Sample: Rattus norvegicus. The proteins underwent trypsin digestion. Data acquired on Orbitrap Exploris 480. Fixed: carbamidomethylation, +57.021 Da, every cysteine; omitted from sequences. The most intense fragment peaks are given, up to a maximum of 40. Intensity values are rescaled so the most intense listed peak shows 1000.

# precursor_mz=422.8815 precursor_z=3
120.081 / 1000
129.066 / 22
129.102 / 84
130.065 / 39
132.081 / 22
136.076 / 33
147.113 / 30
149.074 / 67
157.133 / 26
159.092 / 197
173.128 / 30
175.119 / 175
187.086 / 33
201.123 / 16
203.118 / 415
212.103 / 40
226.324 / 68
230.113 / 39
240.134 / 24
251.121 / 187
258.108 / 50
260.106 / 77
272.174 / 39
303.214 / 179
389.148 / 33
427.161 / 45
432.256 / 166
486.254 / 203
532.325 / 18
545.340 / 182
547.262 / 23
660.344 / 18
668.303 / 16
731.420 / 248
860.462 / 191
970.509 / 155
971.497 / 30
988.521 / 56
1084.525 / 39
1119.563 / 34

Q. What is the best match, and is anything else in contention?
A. FMQEWLEKR (confident, 99%)

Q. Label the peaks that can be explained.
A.
- immonium F, 120.081
- immonium W, 159.092
- y1, 175.119
- int. QE-CO, 230.113
- a2, 251.121
- int. QE, 258.108
- int. MQ, 260.106
- y2, 303.214
- int. MQE, 389.148
- y3, 432.256
- y7-NH3++, 486.254
- y4, 545.340
- y5, 731.420
- y6, 860.462
- y7-H2O, 970.509
- y7-NH3, 971.497
- y7, 988.521
- y8, 1119.563